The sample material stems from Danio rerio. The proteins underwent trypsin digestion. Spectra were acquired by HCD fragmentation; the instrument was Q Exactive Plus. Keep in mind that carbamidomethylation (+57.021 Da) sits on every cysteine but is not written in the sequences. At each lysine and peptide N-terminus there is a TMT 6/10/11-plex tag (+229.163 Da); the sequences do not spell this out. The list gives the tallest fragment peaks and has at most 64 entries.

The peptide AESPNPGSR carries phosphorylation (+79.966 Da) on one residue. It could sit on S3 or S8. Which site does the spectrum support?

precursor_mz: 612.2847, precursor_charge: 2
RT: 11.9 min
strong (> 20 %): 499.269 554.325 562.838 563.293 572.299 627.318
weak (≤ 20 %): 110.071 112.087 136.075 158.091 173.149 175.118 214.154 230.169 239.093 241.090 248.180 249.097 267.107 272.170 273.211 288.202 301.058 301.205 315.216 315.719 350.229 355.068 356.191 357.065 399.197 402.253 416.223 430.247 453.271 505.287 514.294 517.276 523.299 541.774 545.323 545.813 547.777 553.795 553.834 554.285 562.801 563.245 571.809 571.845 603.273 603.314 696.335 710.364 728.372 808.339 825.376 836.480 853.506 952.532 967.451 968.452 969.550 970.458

Evidence: y4 at 416.223, y6 at 627.318 and b5 at 808.339. Fits S3. Does not fit S8. Modification site S3, peptide AES[Phospho]PNPGSR.

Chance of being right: 99%
Fragment annotation:
ion	m/z
precursor-H3PO4++	563.293
y6	627.318
b3-H3PO4	499.269
y1	175.118
y4	416.223
whole tag	230.169
b5-H3PO4	710.364
b2	430.247
y4-NH3	399.197
b1	301.205
b5	808.339
imm R-NH3	112.087
a1	273.211
precursor-H2O++	603.273
y7-H3PO4	696.335
a2	402.253
y1-NH3	158.091
y8-H3PO4	825.376